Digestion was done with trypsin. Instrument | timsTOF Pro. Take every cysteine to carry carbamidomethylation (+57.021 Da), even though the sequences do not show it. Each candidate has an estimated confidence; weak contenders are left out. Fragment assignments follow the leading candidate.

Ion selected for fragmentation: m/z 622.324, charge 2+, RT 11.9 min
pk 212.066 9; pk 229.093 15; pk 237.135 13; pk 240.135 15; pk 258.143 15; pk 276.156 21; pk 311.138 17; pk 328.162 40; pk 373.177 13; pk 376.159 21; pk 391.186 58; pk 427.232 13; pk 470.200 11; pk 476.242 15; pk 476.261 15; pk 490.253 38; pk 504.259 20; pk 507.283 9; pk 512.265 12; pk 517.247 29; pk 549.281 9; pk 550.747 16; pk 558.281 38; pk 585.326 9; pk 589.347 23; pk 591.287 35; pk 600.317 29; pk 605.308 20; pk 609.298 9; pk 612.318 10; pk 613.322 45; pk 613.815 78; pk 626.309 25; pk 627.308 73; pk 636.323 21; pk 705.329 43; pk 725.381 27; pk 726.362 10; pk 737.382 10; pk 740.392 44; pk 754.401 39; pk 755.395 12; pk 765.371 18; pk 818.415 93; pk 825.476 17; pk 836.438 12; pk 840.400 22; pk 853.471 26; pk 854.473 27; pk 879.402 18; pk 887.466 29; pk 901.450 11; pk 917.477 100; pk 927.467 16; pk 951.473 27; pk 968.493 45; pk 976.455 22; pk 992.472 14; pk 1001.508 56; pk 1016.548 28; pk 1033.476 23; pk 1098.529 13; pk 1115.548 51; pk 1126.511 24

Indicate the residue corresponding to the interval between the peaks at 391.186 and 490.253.
The peaks are 99.067 apart, matching valine (V) with residue mass 99.068.

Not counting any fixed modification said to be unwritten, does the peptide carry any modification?
No reportable modification.

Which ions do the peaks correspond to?
ion	m/z
y2 +EK	276.16
y3 +D	391.19
y4 +V	490.25
y5 +H	627.31
y6 +L	740.39
y7 +F	887.47
y8 +N	1001.51
y9 +N	1115.55
y9++	558.28
b4	504.26
b6 +LH	754.40
b7 +V	853.47
b7++	427.23
b8 +D	968.49
b9++ +E	549.28
y2-H2O	258.14
y3-H2O	373.18
y5-H2O	609.30
y9-NH3	1098.53
b5-NH3	600.32
b6-NH3	737.38
b7-NH3	836.44
b8-NH3	951.47
b8-NH3++	476.24
a4	476.26
a7	825.48
precursor-H2O++	613.32
precursor-NH3++	613.82
int HV	237.14
int NFLH	512.27
b7 M+1	854.47

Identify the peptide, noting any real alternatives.
* KNNFLHVDEK | secure
Looks chimeric with: NNVVINSNTNR [z=2] - b2 229.09, b3 328.16, y5 591.29, y6 705.33, y7 818.42, y8 917.48, y9 1016.55